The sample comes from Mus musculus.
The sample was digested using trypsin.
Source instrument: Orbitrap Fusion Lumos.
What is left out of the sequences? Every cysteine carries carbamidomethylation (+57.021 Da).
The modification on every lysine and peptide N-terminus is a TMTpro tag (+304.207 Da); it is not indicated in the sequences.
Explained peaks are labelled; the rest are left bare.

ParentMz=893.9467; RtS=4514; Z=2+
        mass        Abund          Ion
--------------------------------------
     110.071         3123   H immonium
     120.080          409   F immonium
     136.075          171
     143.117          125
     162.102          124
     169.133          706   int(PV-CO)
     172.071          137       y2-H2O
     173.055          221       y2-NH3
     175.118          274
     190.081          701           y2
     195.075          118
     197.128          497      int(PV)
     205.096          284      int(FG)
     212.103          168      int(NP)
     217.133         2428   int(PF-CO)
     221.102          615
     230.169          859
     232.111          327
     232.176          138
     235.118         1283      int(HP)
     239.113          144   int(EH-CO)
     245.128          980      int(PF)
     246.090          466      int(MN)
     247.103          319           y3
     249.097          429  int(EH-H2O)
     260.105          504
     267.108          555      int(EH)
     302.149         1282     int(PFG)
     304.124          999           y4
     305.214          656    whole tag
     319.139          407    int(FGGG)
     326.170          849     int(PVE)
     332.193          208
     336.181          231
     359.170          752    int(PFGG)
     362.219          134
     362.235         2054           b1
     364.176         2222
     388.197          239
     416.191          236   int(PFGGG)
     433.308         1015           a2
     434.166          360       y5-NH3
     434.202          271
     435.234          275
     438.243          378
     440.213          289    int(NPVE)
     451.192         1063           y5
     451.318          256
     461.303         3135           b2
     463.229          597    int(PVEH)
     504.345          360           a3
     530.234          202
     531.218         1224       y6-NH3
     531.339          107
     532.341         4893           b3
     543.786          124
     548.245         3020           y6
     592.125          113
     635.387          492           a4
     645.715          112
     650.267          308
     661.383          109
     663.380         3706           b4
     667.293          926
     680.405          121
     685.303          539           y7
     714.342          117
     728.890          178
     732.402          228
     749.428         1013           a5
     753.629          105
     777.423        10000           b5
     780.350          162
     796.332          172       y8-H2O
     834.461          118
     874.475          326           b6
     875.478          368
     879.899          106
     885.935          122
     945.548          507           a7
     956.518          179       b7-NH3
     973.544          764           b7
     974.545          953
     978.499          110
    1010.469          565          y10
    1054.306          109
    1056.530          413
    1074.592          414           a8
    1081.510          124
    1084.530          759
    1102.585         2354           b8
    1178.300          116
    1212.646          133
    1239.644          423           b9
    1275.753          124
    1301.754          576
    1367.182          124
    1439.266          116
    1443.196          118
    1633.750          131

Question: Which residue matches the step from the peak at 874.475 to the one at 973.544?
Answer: Delta = 99.069; match: valine (V) (residue mass 99.068).

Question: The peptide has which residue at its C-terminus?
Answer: N, asparagine.

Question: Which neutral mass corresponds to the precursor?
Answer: 1785.879 Da, from (m/z − 1.00728) × 2.

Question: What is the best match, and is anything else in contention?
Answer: GVAMNPVEHPFGGGN
Chance of being right: 0.99

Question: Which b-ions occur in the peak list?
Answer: b1, b2, b3, b4, b5, b6, b7, b8 and b9.

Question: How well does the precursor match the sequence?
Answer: Against the calculated m/z of 893.9469, the error is -0.2 ppm.

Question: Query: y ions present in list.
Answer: y2, y3, y4, y5, y6, y7 and y10.